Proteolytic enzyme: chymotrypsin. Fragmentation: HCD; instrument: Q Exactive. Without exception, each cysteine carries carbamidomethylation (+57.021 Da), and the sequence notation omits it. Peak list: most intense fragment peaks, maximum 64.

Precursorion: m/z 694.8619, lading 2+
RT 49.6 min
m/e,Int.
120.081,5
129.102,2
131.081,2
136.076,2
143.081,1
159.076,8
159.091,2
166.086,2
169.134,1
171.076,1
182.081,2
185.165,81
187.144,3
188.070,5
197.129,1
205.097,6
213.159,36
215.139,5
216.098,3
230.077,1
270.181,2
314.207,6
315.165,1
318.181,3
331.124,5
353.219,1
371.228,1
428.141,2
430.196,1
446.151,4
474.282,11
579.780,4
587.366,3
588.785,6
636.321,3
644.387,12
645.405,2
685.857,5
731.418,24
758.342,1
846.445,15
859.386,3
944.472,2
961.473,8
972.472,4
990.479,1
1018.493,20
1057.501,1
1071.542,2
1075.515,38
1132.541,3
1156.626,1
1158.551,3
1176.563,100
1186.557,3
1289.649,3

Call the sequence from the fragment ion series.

The precursor's neutral mass is 1387.709 Da, given m/z 694.8619 and charge 2+.

Series: y; read from: C-terminus; start: water plus a proton (19.018):
y1 205.097: +186.079 = W
y2 318.181: +113.084 = L/I
y3 474.282: +156.101 = R
y4 587.366: +113.084 = L/I
y5 644.387: +57.021 = G
y6 731.418: +87.031 = S
y7 846.445: +115.027 = D
y8 961.473: +115.028 = D
y9 1018.493: +57.020 = G
y10 1075.515: +57.022 = G
y11 1176.563: +101.048 = T
y12 1289.649: +113.086 = L/I
Gap from the last y ion to MH+: 99.07 = V

The b ladder begins at 1.007 (a proton) and is read from the N-terminus:
b2 213.159: +212.152 = a gap that fits L/I + V (order open)
b3 314.207: +101.048 = T
b4 371.228: +57.021 = G
b ion 1071.542: +700.314 = a stretch of undetermined residues
Step from the final b ion to the whole peptide (MH+ - H2O): 299.16 = a gap that fits L/I + W (order open)

Matched peptide: VITGGDDSGIRLW. Calculated mass: 1387.710 Da. The steps do not tell L from I, so the letters chosen there are not shown by the ladders.

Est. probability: 0.99
Peak assignments: internal-TG-CO 131.081, internal-TG 159.076, immonium W 159.091, a2 185.165, internal-IT-CO 187.144, internal-IT-H2O 197.129, y1 205.097, b2 213.159, internal-IT 215.139, internal-TGG 216.098, internal-GGD 230.077, b3 314.207, y2 318.181, internal-TGGD 331.124, b4-H2O 353.219, b4 371.228, y3 474.282, y11-H2O^2 579.780, y4 587.366, y11^2 588.785, y12-H2O^2 636.321, y5 644.387, precursor-H2O^2 685.857, y6 731.418, y7 846.445, y8 961.473, y9 1018.493, y10-H2O 1057.501, b11 1071.542, y10 1075.515, y11-H2O 1158.551, y11 1176.563, y12 1289.649